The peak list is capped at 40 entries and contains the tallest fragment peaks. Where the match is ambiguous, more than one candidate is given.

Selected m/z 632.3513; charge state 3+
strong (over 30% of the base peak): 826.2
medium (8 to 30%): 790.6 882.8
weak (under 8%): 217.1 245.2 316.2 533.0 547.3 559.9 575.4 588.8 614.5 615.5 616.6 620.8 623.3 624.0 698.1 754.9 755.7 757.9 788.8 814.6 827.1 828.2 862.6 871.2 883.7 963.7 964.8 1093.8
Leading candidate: MLAANYLSGAQNTLVGK[Label:13C(6)15N(2)]K[Label:13C(6)15N(2)]
Confidence: 90%
Mods: a heavy SILAC label on K17 and a heavy SILAC label on K18
Calculated monoisotopic mass: 1894.0317 Da
Explained intensity: 77%
Cleavages seen: 6 of 17
Organism: Staphylococcus aureus
Precursor neutral mass: 1894.032 Da
Residues the ladder does not order: L7-K18
Annotation:
217.1  a2
245.2  b2
616.6  y12++
698.1  y13++
754.9  y14++
790.6  y15++
826.2  y16++
882.8  y17++

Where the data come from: In terms of species, the sample is from Staphylococcus aureus subsp. aureus str. Newman. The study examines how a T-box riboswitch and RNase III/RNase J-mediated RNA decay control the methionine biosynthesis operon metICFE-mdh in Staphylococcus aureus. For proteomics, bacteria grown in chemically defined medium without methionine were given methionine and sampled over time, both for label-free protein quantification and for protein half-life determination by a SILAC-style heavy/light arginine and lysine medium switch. The sample was digested using trypsin. MS/MS fragmentation: CID. Expect fragment mass errors of up to 0.5 m/z.